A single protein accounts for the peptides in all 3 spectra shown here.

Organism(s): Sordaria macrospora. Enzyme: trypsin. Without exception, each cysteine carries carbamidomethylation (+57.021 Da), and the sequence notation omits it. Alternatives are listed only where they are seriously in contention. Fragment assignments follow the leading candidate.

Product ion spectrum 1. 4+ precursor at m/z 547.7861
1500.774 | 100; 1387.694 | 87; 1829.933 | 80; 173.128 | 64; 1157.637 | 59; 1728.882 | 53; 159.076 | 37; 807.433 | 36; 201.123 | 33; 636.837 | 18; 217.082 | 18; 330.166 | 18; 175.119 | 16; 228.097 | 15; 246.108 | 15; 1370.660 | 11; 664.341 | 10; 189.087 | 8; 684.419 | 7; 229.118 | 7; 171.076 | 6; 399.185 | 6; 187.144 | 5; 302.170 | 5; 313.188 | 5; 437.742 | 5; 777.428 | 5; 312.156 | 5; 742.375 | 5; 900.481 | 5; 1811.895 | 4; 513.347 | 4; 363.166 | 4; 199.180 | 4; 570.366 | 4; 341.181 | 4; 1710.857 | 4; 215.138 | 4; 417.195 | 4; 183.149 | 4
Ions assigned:
159.076 → b2
173.128 → internal SL-28
175.119 → y1
187.144 → internal LT-28
189.087 → internal TD-28
201.123 → internal SL
215.138 → internal LT
217.082 → internal TD
228.097 → b3-18
229.118 → internal DL
246.108 → b3
302.170 → internal SLT
312.156 → internal LTD-18
330.166 → internal LTD
341.181 → b4-18
417.195 → internal SLTD
513.347 → y4
570.366 → y5
636.837 → y11(2+)
684.419 → y6
742.375 → y13-17(2+)
807.433 → y14(2+)
900.481 → y8
1157.637 → y10
1370.660 → y12-17
1387.694 → y12
1500.774 → y13
1728.882 → y15
1829.933 → y16
Best candidate: SASLTDLLDDTRSENGPLKR - high

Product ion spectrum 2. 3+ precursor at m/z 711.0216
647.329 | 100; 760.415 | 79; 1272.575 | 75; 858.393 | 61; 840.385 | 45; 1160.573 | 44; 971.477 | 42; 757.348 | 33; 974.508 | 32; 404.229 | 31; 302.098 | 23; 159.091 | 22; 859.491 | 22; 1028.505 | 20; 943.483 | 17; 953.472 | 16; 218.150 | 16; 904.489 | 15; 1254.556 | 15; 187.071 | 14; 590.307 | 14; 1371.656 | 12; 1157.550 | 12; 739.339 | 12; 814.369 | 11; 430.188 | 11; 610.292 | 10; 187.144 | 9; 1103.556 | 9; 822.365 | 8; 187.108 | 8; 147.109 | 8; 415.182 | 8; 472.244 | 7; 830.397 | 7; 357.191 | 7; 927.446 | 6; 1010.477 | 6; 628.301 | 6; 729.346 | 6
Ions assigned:
159.091 → imm W
187.071 → internal GE
218.150 → y2
302.098 → internal GED
357.191 → internal LGW
404.229 → y3
415.182 → internal IGED
430.188 → internal GWW
590.307 → y4
610.292 → b5-18
628.301 → b5
647.329 → y5
739.339 → b6-18
757.348 → b6
760.415 → y6
830.397 → a7
840.385 → b7-18
858.393 → b7
859.491 → y7
943.483 → a8
953.472 → b8-18
971.477 → b8
974.508 → y8
1010.477 → b9-18
1028.505 → b9
1103.556 → y9
1157.550 → b10
1160.573 → y10
1254.556 → b11-18
1272.575 → b11
1371.656 → b12
Best candidate: ENDRLETIGEDVLGWWAK - high

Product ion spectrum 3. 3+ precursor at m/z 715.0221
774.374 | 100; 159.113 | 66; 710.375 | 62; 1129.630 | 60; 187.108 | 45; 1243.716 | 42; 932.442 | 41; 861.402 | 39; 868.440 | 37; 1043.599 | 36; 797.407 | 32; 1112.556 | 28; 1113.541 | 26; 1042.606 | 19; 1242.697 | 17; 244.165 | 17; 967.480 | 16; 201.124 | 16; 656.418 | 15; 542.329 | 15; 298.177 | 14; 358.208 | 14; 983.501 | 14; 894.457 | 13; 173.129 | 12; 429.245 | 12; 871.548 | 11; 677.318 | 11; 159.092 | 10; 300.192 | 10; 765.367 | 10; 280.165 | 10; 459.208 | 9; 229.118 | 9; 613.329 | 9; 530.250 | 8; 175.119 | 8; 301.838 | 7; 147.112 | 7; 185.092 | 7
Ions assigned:
175.119 → y1
280.165 → b3-18
298.177 → b3
459.208 → y3
530.250 → y4
677.318 → y5
710.375 → y6-64
774.374 → y6
797.407 → y7-64
861.402 → y7
868.440 → y8-64
894.457 → b9-18
932.442 → y8
983.501 → b10
1112.556 → b11
Best candidate: LPSIEEVGSAEVASPFAHM[+15.9949]R - high
Likely co-fragmented peptide: SVLSGDTLILANPK [z=2] - y1 147.112, b2 187.108, y2 244.165, b3 300.192, y3 358.208, y4 429.245, y5 542.329

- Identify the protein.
  Mannose-1-phosphate guanyltransferase (SMACR_07787, A0A8S8ZMK7).

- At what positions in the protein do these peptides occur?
  SASLTDLLDDTRSENGPLKR (147-166), ENDRLETIGEDVLGWWAK (270-287), LPSIEEVGSAEVASPFAHMR (421-440).

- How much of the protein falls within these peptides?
  Coverage by residue: 58 of 588 (10%).